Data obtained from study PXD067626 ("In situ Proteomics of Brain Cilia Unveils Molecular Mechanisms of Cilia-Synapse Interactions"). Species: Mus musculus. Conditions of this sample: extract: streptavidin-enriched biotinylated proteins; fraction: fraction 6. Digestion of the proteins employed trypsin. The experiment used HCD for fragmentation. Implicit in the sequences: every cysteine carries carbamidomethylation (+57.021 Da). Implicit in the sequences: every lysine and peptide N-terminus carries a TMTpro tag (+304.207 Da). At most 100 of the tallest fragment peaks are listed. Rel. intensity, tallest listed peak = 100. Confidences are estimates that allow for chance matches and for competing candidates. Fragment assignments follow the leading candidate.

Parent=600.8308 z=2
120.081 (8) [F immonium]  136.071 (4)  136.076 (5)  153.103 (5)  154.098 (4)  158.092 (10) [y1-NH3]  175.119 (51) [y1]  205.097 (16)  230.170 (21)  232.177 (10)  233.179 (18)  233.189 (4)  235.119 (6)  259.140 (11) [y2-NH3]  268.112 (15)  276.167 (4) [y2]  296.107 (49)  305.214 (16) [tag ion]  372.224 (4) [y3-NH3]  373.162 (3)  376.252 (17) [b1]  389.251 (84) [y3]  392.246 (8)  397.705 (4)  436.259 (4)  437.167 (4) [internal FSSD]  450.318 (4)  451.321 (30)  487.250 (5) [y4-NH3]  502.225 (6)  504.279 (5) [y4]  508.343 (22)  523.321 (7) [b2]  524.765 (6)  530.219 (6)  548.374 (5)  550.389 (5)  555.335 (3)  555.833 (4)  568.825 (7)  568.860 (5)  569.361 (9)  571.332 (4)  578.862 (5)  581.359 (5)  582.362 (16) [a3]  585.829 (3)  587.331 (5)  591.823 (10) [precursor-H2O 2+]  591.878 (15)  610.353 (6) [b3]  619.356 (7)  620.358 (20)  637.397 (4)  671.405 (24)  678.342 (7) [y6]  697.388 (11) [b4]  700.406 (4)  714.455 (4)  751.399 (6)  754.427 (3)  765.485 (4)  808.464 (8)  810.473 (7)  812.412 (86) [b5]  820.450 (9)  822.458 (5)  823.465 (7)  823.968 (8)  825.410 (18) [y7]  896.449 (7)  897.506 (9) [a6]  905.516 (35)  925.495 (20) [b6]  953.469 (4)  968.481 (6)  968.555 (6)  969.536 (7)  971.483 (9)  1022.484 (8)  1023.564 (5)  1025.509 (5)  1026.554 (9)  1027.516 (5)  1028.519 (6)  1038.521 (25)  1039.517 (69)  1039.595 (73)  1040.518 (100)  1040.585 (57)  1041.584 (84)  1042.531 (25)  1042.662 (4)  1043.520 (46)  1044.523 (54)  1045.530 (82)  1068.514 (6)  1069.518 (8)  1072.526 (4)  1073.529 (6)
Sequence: AFSSDLTR - 99%
Chemical formula: C46[13C]7H86N12[15N]2O17
Theoretical neutral mass: 1199.6471 Da
Intensity explained: 25%
Cleavages seen: 7 of 7
Species: Mus musculus
Precursor neutral mass: 1199.647 Da
Specificity: one end was not made by the enzyme